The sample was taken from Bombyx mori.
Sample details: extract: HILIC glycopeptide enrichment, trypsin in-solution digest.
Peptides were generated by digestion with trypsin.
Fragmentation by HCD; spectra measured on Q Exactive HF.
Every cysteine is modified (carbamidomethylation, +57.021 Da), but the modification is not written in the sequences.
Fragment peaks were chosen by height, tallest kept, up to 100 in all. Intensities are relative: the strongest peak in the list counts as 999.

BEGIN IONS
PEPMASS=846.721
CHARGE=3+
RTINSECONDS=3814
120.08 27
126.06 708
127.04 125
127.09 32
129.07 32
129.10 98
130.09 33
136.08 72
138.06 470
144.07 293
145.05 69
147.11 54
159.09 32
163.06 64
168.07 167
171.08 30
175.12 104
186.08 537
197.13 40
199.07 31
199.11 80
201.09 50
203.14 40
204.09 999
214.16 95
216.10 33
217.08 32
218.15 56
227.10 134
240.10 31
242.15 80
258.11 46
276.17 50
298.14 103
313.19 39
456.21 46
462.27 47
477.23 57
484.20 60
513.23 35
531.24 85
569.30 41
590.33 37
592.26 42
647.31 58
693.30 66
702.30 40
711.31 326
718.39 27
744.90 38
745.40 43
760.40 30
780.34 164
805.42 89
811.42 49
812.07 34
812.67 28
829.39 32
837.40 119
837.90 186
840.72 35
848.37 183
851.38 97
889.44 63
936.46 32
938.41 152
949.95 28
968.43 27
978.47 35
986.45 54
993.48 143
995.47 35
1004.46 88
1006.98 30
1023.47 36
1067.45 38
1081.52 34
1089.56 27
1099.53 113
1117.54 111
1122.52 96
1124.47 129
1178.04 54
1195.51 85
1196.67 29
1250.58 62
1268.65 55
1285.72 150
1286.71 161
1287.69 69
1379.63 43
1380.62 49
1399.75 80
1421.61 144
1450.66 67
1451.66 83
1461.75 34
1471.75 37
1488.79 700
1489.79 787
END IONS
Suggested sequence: VSESQPTSTSIPEAGESASTDSGDAK
ID confidence: 0.99
Backbone bonds with an ion: 14 of 25
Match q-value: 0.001
Taxon: Bombyx mori
Neutral mass: 2537.141 Da
Order not fixed by the main ion series: V1-Q5, P6-S10, P12-E13, S22-D24
Matched peaks: 129.10 -> y1-H2O; 130.09 -> y1-NH3; 147.11 -> y1; 218.15 -> y2; 298.14 -> b3-H2O; 477.23 -> y5; 513.23 -> b5-H2O; 531.24 -> b5; 592.26 -> y6; 693.30 -> y7; 702.30 -> y15-H2O^2; 711.31 -> y15^2; 780.34 -> y8; 840.72 -> precursor-H2O^3; 851.38 -> y9; 938.41 -> y10; 986.45 -> b10-H2O; 1004.46 -> b10; 1067.45 -> y11; 1099.53 -> b11-H2O; 1117.54 -> b11; 1124.47 -> y12; 1195.51 -> y13; 1421.61 -> y15